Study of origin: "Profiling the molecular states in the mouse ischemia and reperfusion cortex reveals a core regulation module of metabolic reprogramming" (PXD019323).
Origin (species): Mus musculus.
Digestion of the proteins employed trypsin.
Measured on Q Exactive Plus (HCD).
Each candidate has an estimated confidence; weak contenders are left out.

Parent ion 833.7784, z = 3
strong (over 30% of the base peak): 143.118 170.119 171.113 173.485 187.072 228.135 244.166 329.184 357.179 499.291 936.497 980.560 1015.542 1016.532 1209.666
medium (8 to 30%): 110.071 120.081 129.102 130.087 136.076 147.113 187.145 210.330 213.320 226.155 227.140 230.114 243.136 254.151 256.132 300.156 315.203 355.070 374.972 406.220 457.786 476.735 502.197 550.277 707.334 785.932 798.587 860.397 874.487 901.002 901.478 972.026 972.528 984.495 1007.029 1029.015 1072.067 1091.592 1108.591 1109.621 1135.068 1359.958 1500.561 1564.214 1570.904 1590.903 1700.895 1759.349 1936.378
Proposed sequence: GLGEISAATEFK(+86.04)TQPVREPSAPK
Match confidence: 0.90
Mods: hydroxyisobutyrylation on K12; Elemental formula: C110H179N29O37; Monoisotopic mass: 2498.3017 Da; Error: +4.7 ppm; Share of listed intensity explained: 60%; Bond coverage: 14 of 22; Protein: Neural cell adhesion molecule 1 (Ncam1, P13595); Protein positions: 584-606; Taxon: Mus musculus; Neutral mass: 2498.313 Da; Residues the ladder does not order: G1-L2, A7-E10, F11-K12, P15-R17, P19-S20
Identified fragments: 244.17 (y2); 143.12 (a2); 980.56 (y9); 187.07 (internal GE); 1209.67 (y11); 1015.54 (y18(2+)); 228.14 (b3); 329.18 (a4); 171.11 (b2); 936.50 (b17(2+)); 357.18 (b4); 499.29 (y5); 129.10 (y1-H2O); 300.16 (internal LGE); 972.53 (y17(2+) iso1); 226.16 (y2-H2O); 1007.03 (y18-NH3(2+)); 785.93 (y13(2+)); 147.11 (y1); 315.20 (y3); 1108.59 (y10); 1091.59 (y10-NH3); 230.11 (internal TQ); 227.14 (y2-NH3); 130.09 (y1-NH3); 1072.07 (y19(2+)); 243.14 (internal EI); 120.08 (immonium F); 972.03 (y17(2+))